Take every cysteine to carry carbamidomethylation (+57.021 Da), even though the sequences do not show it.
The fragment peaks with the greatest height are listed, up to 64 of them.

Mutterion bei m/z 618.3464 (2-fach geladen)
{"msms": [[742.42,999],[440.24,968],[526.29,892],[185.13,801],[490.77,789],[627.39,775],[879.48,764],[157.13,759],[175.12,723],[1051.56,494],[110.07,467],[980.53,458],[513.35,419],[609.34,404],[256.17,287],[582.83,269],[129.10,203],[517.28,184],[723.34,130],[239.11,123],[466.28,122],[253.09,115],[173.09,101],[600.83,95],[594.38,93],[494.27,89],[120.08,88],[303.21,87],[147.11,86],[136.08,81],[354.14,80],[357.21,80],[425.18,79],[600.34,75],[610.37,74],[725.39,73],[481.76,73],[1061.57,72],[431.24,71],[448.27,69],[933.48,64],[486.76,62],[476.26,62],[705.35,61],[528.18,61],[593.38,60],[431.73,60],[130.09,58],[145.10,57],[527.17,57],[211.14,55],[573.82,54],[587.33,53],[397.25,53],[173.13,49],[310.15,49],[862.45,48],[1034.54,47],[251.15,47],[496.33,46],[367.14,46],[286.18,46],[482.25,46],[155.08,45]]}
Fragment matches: 175.12 y1+; 303.21 y2+; 513.35 y4+; 627.39 y5+; 742.42 y6+; 879.48 y7+; 440.24 y7++; 980.53 y8+; 490.77 y8++; 1051.56 y9+; 526.29 y9++; 582.83 y10++; 185.13 b2+; 256.17 b3+; 357.21 b4+; 494.27 b5+; 723.34 b7+; 933.48 b9+; 1061.57 b10+; 496.33 y4-NH3+; 725.39 y6-NH3+; 862.45 y7-NH3+; 431.24 y7-H2O++; 431.73 y7-NH3++; 481.76 y8-H2O++; 482.25 y8-NH3++; 1034.54 y9-NH3+; 517.28 y9-H2O++; 573.82 y10-H2O++; 476.26 b5-H2O+; 157.13 a2+; 466.28 a5+; 609.34 p-H2O++; 145.10 int. AT-CO; 155.08 int. AT-H2O; 173.09 int. AT; 211.14 int. PL; 239.11 int. TH; 253.09 int. HD; 310.15 int. ATH; 354.14 int. THD; 367.14 int. HDN; 425.18 int. ATHD; 110.07 immonium H
What it could be:
* ALATHDNPLKR (0.99)
Modifications: none
Calculated monoisotopic mass: 1234.6782 Da
Share of listed intensity explained: 89%
Bonds covered: 9 of 10
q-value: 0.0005
Measured neutral mass: 1234.678 Da
Peptide ends: one end was not made by the enzyme
Residues whose order the peaks leave open: P8-L9

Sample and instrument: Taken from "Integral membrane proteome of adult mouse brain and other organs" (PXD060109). This sample is of Mus musculus origin. Sample details: genotype: wild type; material: heart; extract: integral membrane fraction (carbonate-extracted); time: adult. Digestion protease: trypsin.